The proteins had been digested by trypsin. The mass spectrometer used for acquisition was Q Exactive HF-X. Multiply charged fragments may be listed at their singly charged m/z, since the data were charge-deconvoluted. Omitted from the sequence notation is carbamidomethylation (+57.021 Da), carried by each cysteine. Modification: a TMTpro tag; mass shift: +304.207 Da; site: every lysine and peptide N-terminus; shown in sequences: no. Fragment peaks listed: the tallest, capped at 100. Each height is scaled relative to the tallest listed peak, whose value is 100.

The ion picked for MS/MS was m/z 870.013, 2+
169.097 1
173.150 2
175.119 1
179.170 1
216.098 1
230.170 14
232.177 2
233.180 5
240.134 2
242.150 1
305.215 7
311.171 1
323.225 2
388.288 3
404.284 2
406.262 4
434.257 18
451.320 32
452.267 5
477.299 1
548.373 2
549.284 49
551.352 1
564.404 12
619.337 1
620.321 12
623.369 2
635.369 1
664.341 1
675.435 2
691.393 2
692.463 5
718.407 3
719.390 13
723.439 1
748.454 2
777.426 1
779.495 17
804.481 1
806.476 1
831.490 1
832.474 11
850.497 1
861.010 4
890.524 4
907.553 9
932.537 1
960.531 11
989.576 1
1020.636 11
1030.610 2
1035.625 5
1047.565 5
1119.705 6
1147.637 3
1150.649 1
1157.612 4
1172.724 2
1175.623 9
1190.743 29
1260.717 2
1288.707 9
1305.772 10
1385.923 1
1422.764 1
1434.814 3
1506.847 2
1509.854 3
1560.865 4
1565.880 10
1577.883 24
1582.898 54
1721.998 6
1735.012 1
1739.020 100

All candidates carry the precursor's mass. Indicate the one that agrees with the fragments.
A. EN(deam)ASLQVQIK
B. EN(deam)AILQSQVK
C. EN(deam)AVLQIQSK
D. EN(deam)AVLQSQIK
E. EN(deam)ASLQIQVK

The peptide is EN(deam)AVLQSQIK (D).

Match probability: 0.99
Fragment matches: 216.10 [int(QS)], 242.15 [int(LQ)], 305.22 [cleaved tag], 406.26 [a1], 434.26 [b1], 451.32 [y1], 549.28 [b2], 551.35 [y7-H2O++], 564.40 [y2], 620.32 [b3], 675.44 [y3-NH3], 691.39 [a4], 692.46 [y3], 719.39 [b4], 779.50 [y4], 804.48 [a5], 832.47 [b5], 861.01 [prec-H2O++], 890.52 [y5-NH3], 907.55 [y5], 932.54 [a6], 960.53 [b6], 1020.64 [y6], 1047.57 [b7], 1119.71 [y7], 1157.61 [b8-H2O], 1172.72 [y8-H2O], 1175.62 [b8], 1190.74 [y8], 1260.72 [a9], 1288.71 [b9], 1305.77 [y9], 1739.02 [prec]